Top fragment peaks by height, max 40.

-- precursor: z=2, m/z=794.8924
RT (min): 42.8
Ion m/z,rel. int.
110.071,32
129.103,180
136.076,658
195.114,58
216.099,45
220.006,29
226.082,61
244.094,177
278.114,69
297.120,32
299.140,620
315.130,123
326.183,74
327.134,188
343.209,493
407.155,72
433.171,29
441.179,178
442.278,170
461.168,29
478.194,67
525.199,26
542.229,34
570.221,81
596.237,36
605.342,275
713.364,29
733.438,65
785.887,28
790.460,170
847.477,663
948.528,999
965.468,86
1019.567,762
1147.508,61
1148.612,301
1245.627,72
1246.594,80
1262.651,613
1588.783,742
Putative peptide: YYNEATGGKYVPRA 0.99
Modifications: none | Formula: C72H105N19O22 | Matched intensity: 93% | Backbone bonds with an ion: 11 of 13 | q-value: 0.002
Peak annotations: 343.209 (y3), 442.278 (y4), 605.342 (y5), 733.438 (y6), 790.460 (y7), 847.477 (y8), 948.528 (y9), 1019.567 (y10), 1148.612 (y11), 1262.651 (y12), 713.364 (y13++), 327.134 (b2), 441.179 (b3), 570.221 (b4), 1147.508 (b10), 326.183 (y3-NH3), 1245.627 (y12-NH3), 299.140 (a2), 542.229 (a4), 785.887 (precursor-H2O++), 1588.783 (precursor), 216.099 (internal TGG), 226.082 (internal NE-H2O), 244.094 (internal NE), 278.114 (internal YN), 297.120 (internal NEA-H2O), 315.130 (internal NEA), 407.155 (internal YNE), 478.194 (internal YNEA), 136.076 (immonium Y)

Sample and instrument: The sample comes from Homo sapiens. The sample: extract: MHC class I immunoprecipitated peptides. Enzyme field: none; sample not digested. Mass spectrometer used: orbitrap.